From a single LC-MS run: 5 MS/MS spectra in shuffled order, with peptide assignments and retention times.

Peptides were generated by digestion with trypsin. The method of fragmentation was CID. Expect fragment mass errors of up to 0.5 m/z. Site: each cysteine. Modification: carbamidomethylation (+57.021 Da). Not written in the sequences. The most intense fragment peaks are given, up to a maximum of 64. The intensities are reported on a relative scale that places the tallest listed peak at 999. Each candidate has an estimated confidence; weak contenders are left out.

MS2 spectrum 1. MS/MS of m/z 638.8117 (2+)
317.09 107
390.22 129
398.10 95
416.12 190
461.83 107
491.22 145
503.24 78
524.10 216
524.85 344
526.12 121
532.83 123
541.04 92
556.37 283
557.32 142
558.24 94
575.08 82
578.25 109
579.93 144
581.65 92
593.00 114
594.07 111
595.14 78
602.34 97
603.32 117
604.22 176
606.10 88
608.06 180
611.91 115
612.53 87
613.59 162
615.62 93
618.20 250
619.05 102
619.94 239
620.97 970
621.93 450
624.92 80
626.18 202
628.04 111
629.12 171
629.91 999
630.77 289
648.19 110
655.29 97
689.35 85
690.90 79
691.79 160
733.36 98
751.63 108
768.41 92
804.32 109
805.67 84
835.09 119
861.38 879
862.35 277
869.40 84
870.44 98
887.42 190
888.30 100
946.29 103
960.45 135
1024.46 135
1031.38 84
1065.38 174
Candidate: SGTAVGAELTHSF [99%]
Assignments:
- 629.91: precursor-H2O++
- 861.38: y8
- 862.35: y8 13C
- 887.42: b10
- 416.12: b5
- 604.22: y5
- 491.22: y4
- 960.45: y9
- 1024.46: b11
- 390.22: y3
- 804.32: y7
- 317.09: b4
- 888.30: b10 13C
- 733.36: y6
- 655.29: b8-H2O
- 398.10: b5-H2O
- 768.41: b9-H2O
- 1031.38: y10
- 869.40: b10-H2O
tR = 48.9 min

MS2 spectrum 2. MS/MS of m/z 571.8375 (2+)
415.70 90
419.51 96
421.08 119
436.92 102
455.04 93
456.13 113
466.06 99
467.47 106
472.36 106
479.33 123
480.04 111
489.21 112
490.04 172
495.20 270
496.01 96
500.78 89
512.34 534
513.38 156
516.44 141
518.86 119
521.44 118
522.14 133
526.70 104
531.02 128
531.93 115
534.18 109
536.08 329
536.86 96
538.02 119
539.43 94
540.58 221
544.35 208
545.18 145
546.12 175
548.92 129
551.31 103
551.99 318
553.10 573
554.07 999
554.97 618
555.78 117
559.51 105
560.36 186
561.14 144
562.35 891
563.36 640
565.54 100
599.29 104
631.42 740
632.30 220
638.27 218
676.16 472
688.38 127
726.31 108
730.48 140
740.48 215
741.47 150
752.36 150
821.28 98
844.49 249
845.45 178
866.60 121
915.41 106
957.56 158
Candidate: GQINVPIVFR [99%]
Assignments:
- 562.35: precursor-H2O++
- 631.42: y5
- 512.34: b5
- 844.49: y7
- 632.30: y5 13C
- 957.56: y8
- 513.38: b5 13C
- 730.48: y6
- 421.08: y3
- 534.18: y4
tR = 59.5 min

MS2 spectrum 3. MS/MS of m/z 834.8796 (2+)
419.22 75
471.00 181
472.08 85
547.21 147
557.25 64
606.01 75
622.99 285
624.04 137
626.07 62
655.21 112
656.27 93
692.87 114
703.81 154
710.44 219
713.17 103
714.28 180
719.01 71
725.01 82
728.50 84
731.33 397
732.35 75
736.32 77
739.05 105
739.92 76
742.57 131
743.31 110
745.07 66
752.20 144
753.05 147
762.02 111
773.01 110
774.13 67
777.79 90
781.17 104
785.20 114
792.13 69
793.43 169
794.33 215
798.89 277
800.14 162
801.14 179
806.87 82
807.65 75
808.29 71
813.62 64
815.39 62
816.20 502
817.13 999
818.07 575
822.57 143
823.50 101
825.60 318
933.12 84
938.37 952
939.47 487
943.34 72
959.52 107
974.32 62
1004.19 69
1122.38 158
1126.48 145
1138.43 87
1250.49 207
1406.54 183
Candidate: AINDEGMPMYQRPF [99%]
Assignments:
- 938.37: y7
- 939.47: y7 13C
- 731.33: b7
- 825.60: precursor-H2O++
- 710.44: y5
- 1250.49: b11
- 1406.54: b12
- 714.28: b7-NH3
- 1122.38: b10
- 703.81: b12++
- 547.21: y4
- 1126.48: y9
- 713.17: b7-H2O
- 419.22: y3
- 732.35: b7 13C
tR = 59.7 min

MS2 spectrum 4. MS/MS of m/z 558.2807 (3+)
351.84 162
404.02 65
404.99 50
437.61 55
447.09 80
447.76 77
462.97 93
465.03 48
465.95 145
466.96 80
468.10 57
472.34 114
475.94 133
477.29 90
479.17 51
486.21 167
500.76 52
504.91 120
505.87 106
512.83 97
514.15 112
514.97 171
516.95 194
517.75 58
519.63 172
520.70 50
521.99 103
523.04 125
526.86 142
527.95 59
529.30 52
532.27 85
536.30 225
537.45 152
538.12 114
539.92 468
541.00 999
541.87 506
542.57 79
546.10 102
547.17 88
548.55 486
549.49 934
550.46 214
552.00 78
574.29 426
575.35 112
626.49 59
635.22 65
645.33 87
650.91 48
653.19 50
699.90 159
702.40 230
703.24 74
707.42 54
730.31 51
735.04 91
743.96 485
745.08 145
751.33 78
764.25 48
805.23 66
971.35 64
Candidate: SVGGHVVDGYGAGIEGAK [99%]
Assignments:
- 743.96: y16++
- 574.29: y6
- 702.40: y8
- 519.63: y11++
- 514.97: b11++
- 486.21: b10++
- 351.84: y8++
- 699.90: b15++
- 575.35: y6 13C
- 477.29: b10-H2O++ or y15+++
- 645.33: y7
- 751.33: b8
- 703.24: y8 13C
- 635.22: b14++
- 971.35: b10
tR = 37.4 min

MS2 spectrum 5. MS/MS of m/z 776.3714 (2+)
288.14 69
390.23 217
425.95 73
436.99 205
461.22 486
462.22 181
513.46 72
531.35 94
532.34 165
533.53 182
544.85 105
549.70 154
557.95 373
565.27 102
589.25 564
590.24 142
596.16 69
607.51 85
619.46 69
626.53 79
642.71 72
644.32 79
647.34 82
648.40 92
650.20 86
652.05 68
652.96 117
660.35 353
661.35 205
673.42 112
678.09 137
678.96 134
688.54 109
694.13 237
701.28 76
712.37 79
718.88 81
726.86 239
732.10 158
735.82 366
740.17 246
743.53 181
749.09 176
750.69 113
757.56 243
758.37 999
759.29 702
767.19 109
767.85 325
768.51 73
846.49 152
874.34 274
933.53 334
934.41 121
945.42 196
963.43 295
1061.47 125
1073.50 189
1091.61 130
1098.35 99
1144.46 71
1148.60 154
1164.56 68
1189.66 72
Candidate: TSSQSQSSVAGAAGASR [99%]
Assignments:
- 589.25: y7
- 461.22: y5
- 660.35: y8
- 933.53: y11
- 767.85: precursor-H2O++
- 963.43: b10
- 874.34: b9-H2O
- 390.23: y4
- 945.42: b10-H2O
- 1073.50: b12-H2O
- 462.22: y5 13C
- 532.34: y6
- 1148.60: y13
- 846.49: y10
- 590.24: y7 13C
- 1091.61: b12
- 1061.47: y12
- 934.41: y11 13C
- 531.35: y12++
- 1144.46: b13-H2O
- 619.46: b6
tR = 19.6 min